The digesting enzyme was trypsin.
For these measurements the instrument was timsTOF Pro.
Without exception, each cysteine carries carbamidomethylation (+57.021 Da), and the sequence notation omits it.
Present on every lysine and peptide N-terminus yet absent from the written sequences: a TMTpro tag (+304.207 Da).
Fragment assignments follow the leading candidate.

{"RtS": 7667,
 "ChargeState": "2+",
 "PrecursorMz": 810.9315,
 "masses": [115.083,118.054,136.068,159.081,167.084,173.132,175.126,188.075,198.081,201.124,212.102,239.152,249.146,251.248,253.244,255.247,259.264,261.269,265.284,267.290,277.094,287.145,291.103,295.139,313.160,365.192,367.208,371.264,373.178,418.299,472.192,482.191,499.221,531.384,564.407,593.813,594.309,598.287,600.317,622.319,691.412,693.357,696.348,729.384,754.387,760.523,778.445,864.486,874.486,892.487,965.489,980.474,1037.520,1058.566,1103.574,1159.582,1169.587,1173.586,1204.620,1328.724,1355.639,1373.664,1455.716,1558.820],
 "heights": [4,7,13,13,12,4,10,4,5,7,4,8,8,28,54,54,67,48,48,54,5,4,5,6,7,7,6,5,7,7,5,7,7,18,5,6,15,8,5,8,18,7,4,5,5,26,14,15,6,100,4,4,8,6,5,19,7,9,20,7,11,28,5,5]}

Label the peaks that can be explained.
{"418.299": "b1", "531.384": "b2", "598.287": "int PNTGEV", "691.412": "b3", "729.384": "y7", "778.445": "b4", "874.486": "b5-H2O", "892.487": "b5", "1103.574": "b7", "1204.620": "b8", "1373.664": "b10-NH3"}

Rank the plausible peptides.
ILCSNPNTGEVL 99%

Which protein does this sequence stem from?
Protein transport protein Sec31A (Sec31a, A0A9J7KCA8), residues 285 to 296.

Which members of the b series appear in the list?
b1, b2, b3, b4, b5, b7 and b8.